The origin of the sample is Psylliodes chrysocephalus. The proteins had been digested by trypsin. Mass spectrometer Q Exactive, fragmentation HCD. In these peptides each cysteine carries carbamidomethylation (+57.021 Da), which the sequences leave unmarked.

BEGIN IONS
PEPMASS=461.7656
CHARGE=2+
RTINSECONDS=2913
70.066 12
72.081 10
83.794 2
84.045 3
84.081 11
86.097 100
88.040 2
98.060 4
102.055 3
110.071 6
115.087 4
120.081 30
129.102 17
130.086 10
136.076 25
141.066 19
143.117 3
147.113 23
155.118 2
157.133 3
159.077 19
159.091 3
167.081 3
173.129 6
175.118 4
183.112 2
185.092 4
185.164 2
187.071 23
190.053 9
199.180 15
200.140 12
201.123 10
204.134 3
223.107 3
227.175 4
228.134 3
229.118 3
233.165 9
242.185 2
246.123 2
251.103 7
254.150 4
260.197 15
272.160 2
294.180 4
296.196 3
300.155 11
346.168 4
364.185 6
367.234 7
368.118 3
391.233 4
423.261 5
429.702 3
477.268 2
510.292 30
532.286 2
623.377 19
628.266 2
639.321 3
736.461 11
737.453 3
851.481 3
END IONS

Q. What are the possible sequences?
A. ADLISYLK [99%]

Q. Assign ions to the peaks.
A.
84.081  imm K-NH3
86.097  imm L/I
88.040  imm D
129.102  y1-H2O
130.086  y1-NH3
136.076  imm Y
147.113  y1
159.077  a2
173.129  int IS-CO
183.112  int IS-H2O
187.071  b2
199.180  int LI-CO
201.123  int IS
223.107  int SY-CO
227.175  int LI
229.118  int DL
242.185  y2-H2O
251.103  int SY
260.197  y2
272.160  a3
300.155  b3
364.185  int ISY
423.261  y3
477.268  int LISY
510.292  y4
623.377  y5
736.461  y6
851.481  y7

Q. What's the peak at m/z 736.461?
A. The ion at m/z 736.461 is y6, corresponding to the last 6 residues (LISYLK), charge 1+.

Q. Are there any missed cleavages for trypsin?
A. There are none.

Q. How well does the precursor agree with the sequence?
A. The mass error is -0.5 ppm, as the calculated m/z is 461.7658.

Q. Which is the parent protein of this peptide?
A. Cytochrome c domain-containing protein (PSYICH_LOCUS1919, A0A9P0CIY4), residues 97 to 104.